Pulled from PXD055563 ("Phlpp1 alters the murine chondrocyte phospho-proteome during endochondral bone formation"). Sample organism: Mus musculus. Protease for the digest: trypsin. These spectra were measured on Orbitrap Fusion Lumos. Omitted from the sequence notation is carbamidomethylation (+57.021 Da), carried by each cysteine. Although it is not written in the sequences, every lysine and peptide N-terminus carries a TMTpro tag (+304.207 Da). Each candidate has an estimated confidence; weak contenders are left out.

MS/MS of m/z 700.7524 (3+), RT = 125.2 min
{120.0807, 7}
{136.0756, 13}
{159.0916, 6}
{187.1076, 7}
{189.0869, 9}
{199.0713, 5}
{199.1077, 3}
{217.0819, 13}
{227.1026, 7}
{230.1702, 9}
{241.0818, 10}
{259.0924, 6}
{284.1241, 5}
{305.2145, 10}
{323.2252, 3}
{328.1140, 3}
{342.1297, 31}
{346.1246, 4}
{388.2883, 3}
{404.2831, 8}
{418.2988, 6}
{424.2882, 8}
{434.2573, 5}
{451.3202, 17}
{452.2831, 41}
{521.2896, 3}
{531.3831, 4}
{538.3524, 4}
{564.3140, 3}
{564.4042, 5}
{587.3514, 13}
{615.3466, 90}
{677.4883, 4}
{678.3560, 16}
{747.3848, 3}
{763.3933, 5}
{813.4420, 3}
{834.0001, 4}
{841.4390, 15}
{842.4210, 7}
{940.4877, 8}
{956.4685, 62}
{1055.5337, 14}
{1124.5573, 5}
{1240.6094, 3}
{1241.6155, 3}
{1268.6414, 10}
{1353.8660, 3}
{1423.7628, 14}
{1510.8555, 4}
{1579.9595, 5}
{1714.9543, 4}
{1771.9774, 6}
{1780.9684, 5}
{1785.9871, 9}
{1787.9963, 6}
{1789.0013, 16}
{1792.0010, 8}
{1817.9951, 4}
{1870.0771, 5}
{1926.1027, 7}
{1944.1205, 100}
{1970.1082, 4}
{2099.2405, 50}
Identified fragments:
305.2145: intact tag
434.2573: b1
451.3202: y1
521.2896: b2
564.4042: y2
677.4883: y3
747.3848: b4
834.0001: y12 2+
1353.8660: y9
1423.7628: b10
1579.9595: y11
ID: ESPEVLLTLDILK with a sodium ion in place of a proton (+21.982 Da) (unlocalised)
Confidence: possible
Close rivals: none close
Observed mass: 2099.235 Da